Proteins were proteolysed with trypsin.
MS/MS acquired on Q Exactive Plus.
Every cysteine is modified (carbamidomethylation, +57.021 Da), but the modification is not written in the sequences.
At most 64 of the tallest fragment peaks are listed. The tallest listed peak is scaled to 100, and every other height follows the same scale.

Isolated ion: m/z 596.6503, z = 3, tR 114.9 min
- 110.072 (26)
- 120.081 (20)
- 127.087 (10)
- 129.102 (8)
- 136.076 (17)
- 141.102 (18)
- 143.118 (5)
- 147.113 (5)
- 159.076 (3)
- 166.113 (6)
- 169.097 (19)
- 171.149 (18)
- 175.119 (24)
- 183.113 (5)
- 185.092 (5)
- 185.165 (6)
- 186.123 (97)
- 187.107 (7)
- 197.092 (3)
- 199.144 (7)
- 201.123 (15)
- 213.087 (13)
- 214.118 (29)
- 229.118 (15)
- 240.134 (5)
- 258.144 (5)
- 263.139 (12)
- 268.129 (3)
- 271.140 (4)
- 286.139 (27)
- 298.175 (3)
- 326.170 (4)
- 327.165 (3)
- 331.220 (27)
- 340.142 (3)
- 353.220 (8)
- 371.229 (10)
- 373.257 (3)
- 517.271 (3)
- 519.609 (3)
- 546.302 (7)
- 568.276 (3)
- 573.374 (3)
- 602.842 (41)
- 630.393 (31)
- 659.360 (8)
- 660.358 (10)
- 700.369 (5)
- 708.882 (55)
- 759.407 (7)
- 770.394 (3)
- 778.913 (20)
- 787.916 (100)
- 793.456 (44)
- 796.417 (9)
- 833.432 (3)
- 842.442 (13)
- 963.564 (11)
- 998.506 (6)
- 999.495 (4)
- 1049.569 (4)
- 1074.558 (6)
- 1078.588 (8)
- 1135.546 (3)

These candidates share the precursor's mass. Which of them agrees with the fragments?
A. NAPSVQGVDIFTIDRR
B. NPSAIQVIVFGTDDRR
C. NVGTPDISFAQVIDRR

Pick C, NVGTPDISFAQVIDRR. Number of matched b and y ions: 4 for A, 3 for B and 11 for C.

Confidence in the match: confident, 99%
Fragment ions: immonium F at 120.081 | int GT at 159.076 | y2++ at 166.113 | y1+ at 175.119 | int IS-H2O at 183.113 | int PD-CO at 185.092 | a2+ at 186.123 | b2-NH3+ at 197.092 | int IS at 201.123 | int PD at 213.087 | b2+ at 214.118 | int DI at 229.118 | int VGT-H2O at 240.134 | int VGT at 258.144 | b3+ at 271.140 | int PDI at 326.170 | y2+ at 331.220 | y9++ at 546.302 | y10++ at 602.842 | y11++ at 660.358 | y12-NH3++ at 700.369 | y12++ at 708.882 | y13++ at 759.407 | y14-H2O++ at 778.913 | y14++ at 787.916 | y9-NH3+ at 1074.558